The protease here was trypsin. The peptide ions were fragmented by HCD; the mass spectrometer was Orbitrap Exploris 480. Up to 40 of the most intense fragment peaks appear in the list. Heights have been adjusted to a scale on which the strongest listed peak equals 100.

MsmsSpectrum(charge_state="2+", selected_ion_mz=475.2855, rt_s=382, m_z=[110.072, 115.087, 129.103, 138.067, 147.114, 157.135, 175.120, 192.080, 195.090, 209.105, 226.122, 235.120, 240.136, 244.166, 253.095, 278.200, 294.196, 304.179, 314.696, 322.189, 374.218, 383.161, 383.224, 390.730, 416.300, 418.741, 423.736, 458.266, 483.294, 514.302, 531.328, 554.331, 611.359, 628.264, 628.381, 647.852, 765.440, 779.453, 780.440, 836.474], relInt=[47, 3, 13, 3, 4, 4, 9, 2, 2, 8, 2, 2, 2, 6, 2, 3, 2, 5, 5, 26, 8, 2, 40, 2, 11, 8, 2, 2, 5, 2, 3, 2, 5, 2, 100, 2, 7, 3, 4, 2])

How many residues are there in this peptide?
A total of 8 residues.

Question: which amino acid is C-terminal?
Arginine, R.

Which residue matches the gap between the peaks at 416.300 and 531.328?
The two peaks differ by 115.028; this matches aspartate (D), residue mass 115.027.

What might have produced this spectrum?
#1 LAHPDKLR (0.99)

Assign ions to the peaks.
110.072 immonium H, 157.135 a2, 175.120 y1, 209.105 internal-AH, 235.120 internal-HP, 294.196 a3, 304.179 b3-H2O, 314.696 y5++, 322.189 b3, 374.218 y6-H2O++, 383.224 y6++, 416.300 y3, 418.741 y7++, 514.302 y4-NH3, 531.328 y4, 611.359 y5-NH3, 628.381 y5, 765.440 y6, 836.474 y7